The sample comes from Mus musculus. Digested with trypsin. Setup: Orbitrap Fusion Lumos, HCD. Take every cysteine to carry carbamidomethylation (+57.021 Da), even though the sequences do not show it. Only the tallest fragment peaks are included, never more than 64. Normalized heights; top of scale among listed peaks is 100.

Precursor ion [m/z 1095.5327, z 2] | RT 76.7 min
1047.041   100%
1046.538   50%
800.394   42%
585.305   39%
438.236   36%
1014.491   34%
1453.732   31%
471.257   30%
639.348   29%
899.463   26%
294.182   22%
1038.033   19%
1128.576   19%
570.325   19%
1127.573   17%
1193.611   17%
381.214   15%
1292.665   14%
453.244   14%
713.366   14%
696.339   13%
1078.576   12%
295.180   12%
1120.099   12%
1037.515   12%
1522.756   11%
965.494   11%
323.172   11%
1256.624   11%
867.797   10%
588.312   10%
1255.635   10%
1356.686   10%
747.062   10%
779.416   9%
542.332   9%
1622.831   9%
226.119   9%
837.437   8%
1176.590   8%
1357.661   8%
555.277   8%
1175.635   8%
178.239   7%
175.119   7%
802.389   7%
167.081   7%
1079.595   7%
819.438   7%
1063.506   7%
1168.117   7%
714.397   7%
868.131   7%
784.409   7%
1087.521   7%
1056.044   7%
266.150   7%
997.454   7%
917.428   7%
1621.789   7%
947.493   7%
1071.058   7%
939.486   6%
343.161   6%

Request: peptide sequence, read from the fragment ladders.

The 2+ precursor at m/z 1095.5327 corresponds to a neutral mass of 2189.051 Da.

y series, C-terminal residue first, counted from water plus a proton (19.018):
y2 294.182: +275.164 = a gap that may be F + K (this step gives no order)
y3 381.214: +87.032 = S
y4 438.236: +57.022 = G
y5 585.305: +147.069 = F
y6 713.366: +128.061 = Q
y7 800.394: +87.028 = S
y8 899.463: +99.069 = V
y9 1014.491: +115.028 = D
y10 1127.573: +113.082 = L/I
y11 1255.635: +128.062 = Q
y12 1356.686: +101.051 = T
y13 1453.732: +97.046 = P
Step from the final y ion to the whole peptide (MH+): 736.33 = a gap, left open

The b-ion series, read from the N-terminus, with a start of 1.007 (one proton):
b ion 471.257: +470.250 = a gap, left open
b ion 570.325: +99.068 = V

Across the two ladders, b 570.325 to the complement of y 1453.732: 167.01 = S(+79.97)

So far the sequence reads (470.250 Da)VS(+79.97)PTQLDVSQFGS(275.164 Da), with masses in place of the unread parts. L is written for L/I.

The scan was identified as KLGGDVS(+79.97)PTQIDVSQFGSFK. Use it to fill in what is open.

- KLGGD: calculated 470.249, observed 470.250
- FK: calculated 275.163, observed 275.164
Its calculated mass is 2189.041 Da, and the precursor gives 2189.051.

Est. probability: 99%
Ion assignments: 294.182: y2; 381.214: y3; 438.236: y4; 585.305: y5; 713.366: y6; 800.394: y7; 899.463: y8; 1014.491: y9; 1127.573: y10; 1255.635: y11; 1356.686: y12; 1453.732: y13; 471.257: b5; 570.325: b6; 696.339: y6-NH3; 1522.756: y14-H3PO4; 453.244: b5-H2O; 639.348: b7-H3PO4; 1193.611: b12-H3PO4; 542.332: a6; 1046.538: prec-H3PO4(2+); 343.161: internal-LGGD; 555.277: internal-PTQID; 1047.041: prec-H3PO4(2+) M+1; 1128.576: y10 M+1